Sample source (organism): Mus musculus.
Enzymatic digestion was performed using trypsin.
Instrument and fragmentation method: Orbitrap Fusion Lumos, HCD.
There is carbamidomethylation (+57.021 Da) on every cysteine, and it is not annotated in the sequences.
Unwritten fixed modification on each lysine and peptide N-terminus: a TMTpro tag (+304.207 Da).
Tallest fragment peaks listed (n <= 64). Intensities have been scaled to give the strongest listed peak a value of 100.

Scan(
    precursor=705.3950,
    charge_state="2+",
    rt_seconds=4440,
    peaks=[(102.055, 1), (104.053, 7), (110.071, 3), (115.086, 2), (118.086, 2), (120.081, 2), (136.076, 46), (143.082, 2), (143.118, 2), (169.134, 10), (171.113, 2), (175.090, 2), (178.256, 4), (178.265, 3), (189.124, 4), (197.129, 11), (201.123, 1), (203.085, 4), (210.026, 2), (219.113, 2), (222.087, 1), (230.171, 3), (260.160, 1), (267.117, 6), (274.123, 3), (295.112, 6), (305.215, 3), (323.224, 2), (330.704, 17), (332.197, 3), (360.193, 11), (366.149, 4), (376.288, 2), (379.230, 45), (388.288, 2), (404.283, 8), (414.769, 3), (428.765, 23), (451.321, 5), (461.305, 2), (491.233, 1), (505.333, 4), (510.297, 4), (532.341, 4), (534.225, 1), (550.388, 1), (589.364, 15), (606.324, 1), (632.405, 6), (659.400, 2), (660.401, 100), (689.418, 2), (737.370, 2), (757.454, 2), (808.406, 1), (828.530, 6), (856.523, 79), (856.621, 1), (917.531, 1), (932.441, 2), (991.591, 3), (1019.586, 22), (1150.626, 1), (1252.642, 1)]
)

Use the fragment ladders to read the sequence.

The precursor is at m/z 705.3950, its charge is 2+, and its neutral mass is 1408.775 Da.

y series | from C-terminus | start H2O + H+ (19.018):
y1 118.086: +99.068 = V
y2 189.124: +71.038 = A
y3 260.160: +71.036 = A
Remaining mass between the last y ion and MH+: 1149.62 = a gap that this step does not resolve

b ladder as read from the N-terminus, with a proton (1.007) as the base:
b1 404.283: +403.276 = V with the terminal +304.21
b2 461.305: +57.022 = G
b3 532.341: +71.036 = A
b4 589.364: +57.023 = G
b5 660.401: +71.037 = A
b6 757.454: +97.053 = P
b7 856.523: +99.069 = V
b8 1019.586: +163.063 = Y
b9 1150.626: +131.040 = M
End of the b ladder to MH+ - H2O: 241.15 = possibly L/I + Q (order not shown)

VGAGAPVYMAAV, calculated mass 1408.771 Da, is the peptide that was matched.

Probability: 99%
What each peak is: 660.401 b5, 856.523 b7, 136.076 imm. Y, 1019.586 b8, 589.364 b4, 360.193 internal PVY, 197.129 internal PV, 169.134 internal PV-CO, 404.283 b1, 104.053 imm. M, 267.117 internal YM-CO, 295.112 internal YM, 632.405 a5, 828.530 a7, 366.149 internal YMA, 203.085 internal MA, 189.124 y2, 532.341 b3, 305.215 tag ion, 274.123 internal MAA, 991.591 a8, 143.082 internal AA, 115.086 internal AA-CO, 757.454 b6, 461.305 b2, 376.288 a1, 175.090 internal MA-CO, 118.086 y1, 171.113 y2-H2O, 491.233 internal PVYM, 260.160 y3, 1150.626 b9